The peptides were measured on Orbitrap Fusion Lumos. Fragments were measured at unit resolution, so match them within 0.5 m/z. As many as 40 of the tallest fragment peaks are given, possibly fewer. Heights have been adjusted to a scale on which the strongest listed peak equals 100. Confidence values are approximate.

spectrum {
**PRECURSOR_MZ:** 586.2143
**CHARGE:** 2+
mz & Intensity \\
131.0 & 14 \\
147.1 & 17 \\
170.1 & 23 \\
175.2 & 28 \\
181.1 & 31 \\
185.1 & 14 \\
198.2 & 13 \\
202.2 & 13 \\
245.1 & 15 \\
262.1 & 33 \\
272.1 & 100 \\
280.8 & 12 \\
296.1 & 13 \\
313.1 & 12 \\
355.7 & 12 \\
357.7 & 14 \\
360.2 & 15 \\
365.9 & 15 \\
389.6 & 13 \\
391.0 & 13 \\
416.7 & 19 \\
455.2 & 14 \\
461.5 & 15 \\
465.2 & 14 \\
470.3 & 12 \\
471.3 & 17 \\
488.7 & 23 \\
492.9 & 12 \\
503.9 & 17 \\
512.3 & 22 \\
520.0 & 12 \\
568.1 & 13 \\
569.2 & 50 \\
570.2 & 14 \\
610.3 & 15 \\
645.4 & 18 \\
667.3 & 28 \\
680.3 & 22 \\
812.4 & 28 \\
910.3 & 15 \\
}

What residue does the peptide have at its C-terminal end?
Arginine, written R.

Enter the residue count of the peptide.
Length: 11 residues.

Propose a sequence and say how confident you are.
1) NM(+15.99)DQGGGGS(+79.97)PR - near certain

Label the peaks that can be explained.
175.2  y1+
272.1  y2+
610.3  y6+
667.3  y7+
910.3  y9+
262.1  b2+
455.2  y5-H3PO4+
512.3  y6-H3PO4+
569.2  y7-H3PO4+
812.4  y9-H3PO4+
245.1  b2-NH3+
360.2  b3-NH3+
570.2  y7-H3PO4+ iso1